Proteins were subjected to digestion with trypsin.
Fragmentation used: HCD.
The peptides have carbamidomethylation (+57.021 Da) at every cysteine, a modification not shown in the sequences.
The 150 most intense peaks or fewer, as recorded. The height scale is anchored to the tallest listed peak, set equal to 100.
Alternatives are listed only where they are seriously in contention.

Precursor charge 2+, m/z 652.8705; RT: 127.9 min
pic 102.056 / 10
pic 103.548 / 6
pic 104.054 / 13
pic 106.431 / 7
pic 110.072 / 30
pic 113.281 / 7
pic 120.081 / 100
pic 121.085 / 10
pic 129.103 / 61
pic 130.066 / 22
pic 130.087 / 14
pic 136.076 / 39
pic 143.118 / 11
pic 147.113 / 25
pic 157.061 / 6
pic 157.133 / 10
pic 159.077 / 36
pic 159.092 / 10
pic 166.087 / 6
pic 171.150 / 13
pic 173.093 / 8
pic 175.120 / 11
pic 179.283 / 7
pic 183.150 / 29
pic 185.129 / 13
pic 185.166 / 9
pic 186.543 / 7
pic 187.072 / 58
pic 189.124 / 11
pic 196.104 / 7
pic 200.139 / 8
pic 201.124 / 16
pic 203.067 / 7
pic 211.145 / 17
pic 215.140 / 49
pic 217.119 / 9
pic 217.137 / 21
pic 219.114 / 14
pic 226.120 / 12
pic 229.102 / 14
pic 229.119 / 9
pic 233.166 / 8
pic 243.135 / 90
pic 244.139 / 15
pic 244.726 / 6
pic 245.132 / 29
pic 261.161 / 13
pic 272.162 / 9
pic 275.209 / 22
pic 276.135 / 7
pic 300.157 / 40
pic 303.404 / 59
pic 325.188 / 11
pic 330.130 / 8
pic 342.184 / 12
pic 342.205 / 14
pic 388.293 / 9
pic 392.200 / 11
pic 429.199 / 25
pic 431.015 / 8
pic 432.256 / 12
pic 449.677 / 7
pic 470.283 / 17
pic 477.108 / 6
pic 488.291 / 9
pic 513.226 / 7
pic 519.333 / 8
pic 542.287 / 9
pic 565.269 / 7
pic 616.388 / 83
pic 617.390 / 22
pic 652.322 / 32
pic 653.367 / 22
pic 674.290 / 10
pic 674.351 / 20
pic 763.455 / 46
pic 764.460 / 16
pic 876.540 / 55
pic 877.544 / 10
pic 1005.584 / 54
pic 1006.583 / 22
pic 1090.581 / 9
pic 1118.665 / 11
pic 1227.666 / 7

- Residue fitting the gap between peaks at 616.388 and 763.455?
  The peaks are 147.067 apart, matching phenylalanine (F) with residue mass 147.068.

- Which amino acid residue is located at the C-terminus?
  Lysine, written K.

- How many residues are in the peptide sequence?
  Residue count: 11.

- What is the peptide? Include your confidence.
  DALELFPMLKK
Estimated confidence: 99%

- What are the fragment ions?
  147.113 y1, 275.209 y2, 388.293 y3, 519.333 y4, 616.388 y5, 763.455 y6, 876.540 y7, 1005.584 y8, 1118.665 y9, 187.072 b2, 300.157 b3, 429.199 b4, 542.287 b5, 129.103 y1-H2O, 130.087 y1-NH3, 159.077 a2, 272.162 a3, 157.133 internal-AL-CO, 185.129 internal-AL, 215.140 internal-LE-CO, 217.137 internal-ML-CO, 229.102 internal-PM, 233.166 internal-LF-CO, 243.135 internal-LE, 245.132 internal-ML, 261.161 internal-LF, 342.184 internal-PML, 470.283 internal-PMLK, 102.056 imm. E, 104.054 imm. M, 120.081 imm. F, 121.085 imm. F iso1, 244.139 internal-LE iso1, 617.390 y5 iso1, 764.460 y6 iso1, 877.544 y7 iso1, 1006.583 y8 iso1